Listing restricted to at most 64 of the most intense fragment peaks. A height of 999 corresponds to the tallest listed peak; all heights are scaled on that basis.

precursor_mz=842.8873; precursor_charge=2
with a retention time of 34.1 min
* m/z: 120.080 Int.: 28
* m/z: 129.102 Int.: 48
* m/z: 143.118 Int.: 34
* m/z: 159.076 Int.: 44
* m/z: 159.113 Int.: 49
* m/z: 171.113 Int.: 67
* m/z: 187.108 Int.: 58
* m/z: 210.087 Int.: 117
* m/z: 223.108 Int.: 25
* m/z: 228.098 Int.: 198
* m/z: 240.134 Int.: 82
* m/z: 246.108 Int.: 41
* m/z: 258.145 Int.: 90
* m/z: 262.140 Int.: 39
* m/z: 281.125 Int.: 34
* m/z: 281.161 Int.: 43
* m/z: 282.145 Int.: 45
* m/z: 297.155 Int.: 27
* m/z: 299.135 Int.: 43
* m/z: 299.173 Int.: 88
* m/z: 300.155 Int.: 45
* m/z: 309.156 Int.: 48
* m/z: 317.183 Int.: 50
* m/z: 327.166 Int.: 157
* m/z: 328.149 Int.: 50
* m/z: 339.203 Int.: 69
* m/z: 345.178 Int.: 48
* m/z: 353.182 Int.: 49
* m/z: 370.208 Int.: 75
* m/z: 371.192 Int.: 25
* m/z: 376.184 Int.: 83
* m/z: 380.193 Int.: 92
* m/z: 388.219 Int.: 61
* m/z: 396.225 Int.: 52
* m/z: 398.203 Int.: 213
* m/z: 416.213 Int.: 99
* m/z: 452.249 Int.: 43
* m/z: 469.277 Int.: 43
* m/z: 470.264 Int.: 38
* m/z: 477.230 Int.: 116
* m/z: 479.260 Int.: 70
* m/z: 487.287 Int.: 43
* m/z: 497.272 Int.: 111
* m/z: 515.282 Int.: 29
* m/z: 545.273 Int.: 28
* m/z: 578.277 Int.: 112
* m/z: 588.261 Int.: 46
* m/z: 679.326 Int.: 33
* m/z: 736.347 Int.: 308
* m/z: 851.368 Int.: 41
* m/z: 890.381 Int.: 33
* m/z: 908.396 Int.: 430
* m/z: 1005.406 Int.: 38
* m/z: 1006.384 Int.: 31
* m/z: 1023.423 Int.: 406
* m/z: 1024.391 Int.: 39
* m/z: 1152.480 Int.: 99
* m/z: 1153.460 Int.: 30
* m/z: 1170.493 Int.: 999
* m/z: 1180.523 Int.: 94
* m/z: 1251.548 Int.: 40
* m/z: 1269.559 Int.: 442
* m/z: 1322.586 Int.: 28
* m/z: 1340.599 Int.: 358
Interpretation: GTSVAVFDGDGTTTNDK (confidence 0.99)
Modifications: none | Molecular formula: C69H109N19O30 | Theoretical neutral mass: 1683.7588 Da | Mass error: +0.8 ppm | Intensity explained: 79% | Bond coverage: 14 of 16 | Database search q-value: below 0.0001 | Residues whose order the peaks leave open: G1-T2, D16-K17
Interpreted peaks: [(120.080, "imm(F)"), (129.102, "y1-H2O"), (143.118, "int(VA-CO)"), (159.076, "b2"), (159.113, "int(SV-CO)"), (171.113, "int(VA)"), (187.108, "int(SV)"), (228.098, "b3-H2O"), (240.134, "int(SVA-H2O)"), (246.108, "b3"), (258.145, "int(SVA)"), (262.140, "y2"), (317.183, "a4"), (327.166, "b4-H2O"), (345.178, "b4"), (376.184, "y3"), (388.219, "a5"), (398.203, "b5-H2O"), (416.213, "b5"), (477.230, "y4"), (487.287, "a6"), (497.272, "b6-H2O"), (515.282, "b6"), (578.277, "y5"), (679.326, "y6"), (736.347, "y7"), (851.368, "y8"), (890.381, "y9-H2O"), (908.396, "y9"), (1005.406, "y10-H2O"), (1023.423, "y10"), (1152.480, "y11-H2O"), (1153.460, "y11-NH3"), (1170.493, "y11"), (1251.548, "y12-H2O"), (1269.559, "y12"), (1322.586, "y13-H2O"), (1340.599, "y13")]

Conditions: The material is from Sordaria macrospora. Recorded for this sample: strain: R19027 (wild type); genotype: wild type; genome: PRJNA391581; material: mycelium; time: 7 days; medium: BMM liquid medium; method: trypsin digestion, pH 8. The proteins were cleaved with trypsin.